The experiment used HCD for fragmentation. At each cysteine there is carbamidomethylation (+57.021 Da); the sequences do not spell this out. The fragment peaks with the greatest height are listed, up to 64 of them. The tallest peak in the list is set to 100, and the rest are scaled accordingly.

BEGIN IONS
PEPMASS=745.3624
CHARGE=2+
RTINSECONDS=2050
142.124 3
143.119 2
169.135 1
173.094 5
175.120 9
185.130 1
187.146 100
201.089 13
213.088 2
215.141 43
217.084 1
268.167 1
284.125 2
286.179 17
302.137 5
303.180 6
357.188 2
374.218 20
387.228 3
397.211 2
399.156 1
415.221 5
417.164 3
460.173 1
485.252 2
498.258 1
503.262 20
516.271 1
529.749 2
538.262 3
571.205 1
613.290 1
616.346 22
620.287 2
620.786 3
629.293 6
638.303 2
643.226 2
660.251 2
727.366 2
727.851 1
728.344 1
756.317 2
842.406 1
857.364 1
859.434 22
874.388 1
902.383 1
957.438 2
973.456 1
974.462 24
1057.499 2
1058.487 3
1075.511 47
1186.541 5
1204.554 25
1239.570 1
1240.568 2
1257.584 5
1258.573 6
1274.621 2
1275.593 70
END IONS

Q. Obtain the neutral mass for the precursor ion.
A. By the relation M = (m/z − 1.00728) × 2, M is 1488.710 Da.

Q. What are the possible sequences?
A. TIAETN(+0.98)NELEAQR
Conf.: 99%

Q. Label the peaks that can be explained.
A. 173.094 internal AE-CO, 175.120 y1+, 185.130 internal IA, 187.146 a2+, 201.089 internal AE, 215.141 b2+, 217.084 internal TN(+0.98), 268.167 b3-H2O+, 284.125 internal AET-H2O, 286.179 b3+, 302.137 internal AET, 303.180 y2+, 357.188 y3-NH3+, 374.218 y3+, 387.228 a4+, 397.211 b4-H2O+, 415.221 b4+, 417.164 internal AETN(+0.98), 460.173 internal ETN(+0.98)N, 485.252 y4-H2O+, 498.258 b5-H2O+, 503.262 y4+, 516.271 b5+, 529.749 y9-NH3++, 538.262 y9++, 613.290 b6-H2O+, 616.346 y5+, 629.293 y11-H2O++, 638.303 y11++, 842.406 y7-NH3+, 857.364 b8-NH3+, 859.434 y7+, 874.388 b8+, 957.438 y8-NH3+, 974.462 y8+, 1057.499 y9-H2O+, 1058.487 y9-NH3+, 1075.511 y9+, 1186.541 y10-H2O+, 1204.554 y10+, 1257.584 y11-H2O+, 1258.573 y11-NH3+, 1275.593 y11+

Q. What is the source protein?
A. Tektin-2 (TEKT2, Q9UIF3), residues 246 to 258.

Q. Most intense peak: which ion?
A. m/z 187.146: a2+, the first 2 residues (TI), charge 1+, minus CO.

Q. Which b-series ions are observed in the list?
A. b2, b3, b4, b5 and b8.